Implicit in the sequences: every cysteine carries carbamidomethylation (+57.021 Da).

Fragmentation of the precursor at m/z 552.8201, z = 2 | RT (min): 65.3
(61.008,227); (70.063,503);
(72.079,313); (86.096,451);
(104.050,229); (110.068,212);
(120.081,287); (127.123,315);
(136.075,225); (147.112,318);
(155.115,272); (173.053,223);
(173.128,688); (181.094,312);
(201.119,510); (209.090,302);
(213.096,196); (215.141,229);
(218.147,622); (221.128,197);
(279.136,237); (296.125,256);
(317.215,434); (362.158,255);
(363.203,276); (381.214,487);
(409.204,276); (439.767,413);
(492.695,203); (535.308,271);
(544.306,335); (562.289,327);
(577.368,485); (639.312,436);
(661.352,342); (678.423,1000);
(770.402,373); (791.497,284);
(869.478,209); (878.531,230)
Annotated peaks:
m/z 147.11: y1
m/z 218.15: y2
m/z 317.22: y3
m/z 577.37: y5
m/z 678.42: y6
m/z 791.50: y7
m/z 878.53: y8
m/z 439.77: y8++
m/z 201.12: y2-NH3
m/z 209.09: b2-H2O
m/z 296.13: b3-H2O
m/z 409.20: b4-H2O
m/z 770.40: b7-H2O
m/z 869.48: b8-H2O
m/z 544.31: precursor-NH3++
m/z 70.06: Imm-P
m/z 72.08: Imm-V
m/z 86.10: Imm-L/I
m/z 120.08: Imm-F
Ranking:
* EPSITFLVAK (99%)
Modified residues: none
Formula: C52H85N11O15
Mass error: +2.7 ppm
Bonds covered: 7 of 9
Order not shown by the fragments: E1-P2, F6-L7

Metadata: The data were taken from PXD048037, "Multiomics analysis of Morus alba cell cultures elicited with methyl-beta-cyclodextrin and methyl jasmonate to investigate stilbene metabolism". Organism of origin: Morus alba. Sample conditions: material: suspension culture cells; extract: total protein, phenol extraction, tryptic digest; time: 48 h. Protease: trypsin. The spectra come from 6550 iFunnel Q-TOF LC/MS, and fragmentation was by CID.